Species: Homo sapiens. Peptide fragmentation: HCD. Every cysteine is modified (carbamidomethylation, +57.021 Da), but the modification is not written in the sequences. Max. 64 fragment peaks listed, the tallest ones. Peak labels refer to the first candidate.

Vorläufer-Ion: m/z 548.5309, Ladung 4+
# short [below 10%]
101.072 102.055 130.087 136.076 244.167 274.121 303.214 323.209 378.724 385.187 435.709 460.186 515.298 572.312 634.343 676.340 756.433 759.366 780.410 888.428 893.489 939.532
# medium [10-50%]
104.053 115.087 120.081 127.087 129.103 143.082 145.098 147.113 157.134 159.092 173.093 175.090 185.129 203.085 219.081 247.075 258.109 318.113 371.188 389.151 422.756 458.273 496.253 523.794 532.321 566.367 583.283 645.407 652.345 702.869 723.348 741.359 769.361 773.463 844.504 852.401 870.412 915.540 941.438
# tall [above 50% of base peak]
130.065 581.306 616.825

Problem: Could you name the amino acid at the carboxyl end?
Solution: K, that is, lysine.

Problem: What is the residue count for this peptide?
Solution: It has 19 residues.

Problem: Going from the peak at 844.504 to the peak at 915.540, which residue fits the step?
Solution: A difference of 71.036 is observed; it matches alanine (A), residue mass 71.037.

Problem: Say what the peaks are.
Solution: 147.11 y(1) +K | 303.21 y(2) +R | 532.32 y(4) +TQ | 645.41 y(5) +I | 323.21 y(5)++ | 773.46 y(6) +Q | 844.50 y(7) +A | 422.76 y(7)++ | 915.54 y(8) +A | 458.27 y(8)++ | 523.79 y(9)++ +M | 581.31 y(10)++ +D | 616.83 y(11)++ +A | 652.35 y(12)++ +A | 702.87 y(13)++ +T | 888.43 b(7) | 129.10 y(1)-H2O | 130.09 y(1)-NH3 | 515.30 y(4)-NH3 | 756.43 y(6)-NH3 | 378.72 y(6)-NH3++ | 496.25 b(4)-H2O | 583.28 b(5)-H2O | 769.36 b(6)-H2O | 385.19 b(6)-H2O++ | 870.41 b(7)-H2O | 435.71 b(7)-H2O++ | 102.06 a(1) | 115.09 internal AA-CO | 143.08 internal AA | 145.10 internal TA-CO | 173.09 internal TA | 175.09 internal MA-CO | 203.09 internal MA | 219.08 internal DM-CO | 247.08 internal DM | 258.11 internal AAD | 274.12 internal SW | 318.11 internal ADM | 389.15 internal AADM | 101.07 immonium Q | 104.05 immonium M | 159.09 immonium W

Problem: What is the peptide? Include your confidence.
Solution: EDLRSWTAADMAAQITQRK
Estimated confidence: 0.99
Next best: n/a

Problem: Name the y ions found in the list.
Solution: y1, y2, y4, y5, y6, y7, y8, y9, y10, y11, y12 and y13.

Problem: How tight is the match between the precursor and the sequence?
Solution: Computed m/z 548.5286, giving +4.3 ppm error.